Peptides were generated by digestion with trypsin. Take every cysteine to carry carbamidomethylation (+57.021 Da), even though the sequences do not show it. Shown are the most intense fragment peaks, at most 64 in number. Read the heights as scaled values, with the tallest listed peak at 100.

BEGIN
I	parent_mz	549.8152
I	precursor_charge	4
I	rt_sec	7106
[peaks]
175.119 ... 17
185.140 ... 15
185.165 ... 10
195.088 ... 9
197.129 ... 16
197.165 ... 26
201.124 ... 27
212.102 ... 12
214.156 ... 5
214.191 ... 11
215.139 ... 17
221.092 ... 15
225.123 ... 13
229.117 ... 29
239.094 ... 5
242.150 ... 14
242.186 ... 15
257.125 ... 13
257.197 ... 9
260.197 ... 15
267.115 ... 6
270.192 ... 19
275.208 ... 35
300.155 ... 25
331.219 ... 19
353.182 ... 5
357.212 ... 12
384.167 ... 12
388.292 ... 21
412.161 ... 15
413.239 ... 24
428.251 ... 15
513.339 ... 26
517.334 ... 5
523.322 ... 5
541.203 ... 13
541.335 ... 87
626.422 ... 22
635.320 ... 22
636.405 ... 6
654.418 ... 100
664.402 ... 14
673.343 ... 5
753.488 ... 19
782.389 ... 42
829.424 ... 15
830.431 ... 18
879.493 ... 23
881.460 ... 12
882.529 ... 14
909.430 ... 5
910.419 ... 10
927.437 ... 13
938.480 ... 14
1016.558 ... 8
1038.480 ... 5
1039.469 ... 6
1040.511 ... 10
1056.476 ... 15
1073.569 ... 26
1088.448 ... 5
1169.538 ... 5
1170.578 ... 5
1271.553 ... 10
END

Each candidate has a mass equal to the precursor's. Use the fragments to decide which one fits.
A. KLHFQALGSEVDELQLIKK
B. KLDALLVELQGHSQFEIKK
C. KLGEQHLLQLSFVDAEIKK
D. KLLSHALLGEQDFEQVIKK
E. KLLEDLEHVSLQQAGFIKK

B: KLDALLVELQGHSQFEIKK.

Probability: 0.99
Matched peaks: y2 275.208, y3 388.292, y4 517.334, y5 664.402, y7 879.493, y8 1016.558, y9 1073.569, b2 242.186, b3 357.212, b4 428.251, b5 541.335, b6 654.418, b7 753.488, b8 882.529, y2-H2O 257.197, b5-H2O 523.322, b6-H2O 636.405, a2 214.191, a5 513.339, a6 626.422, internal LDA 300.155, internal LDAL 413.239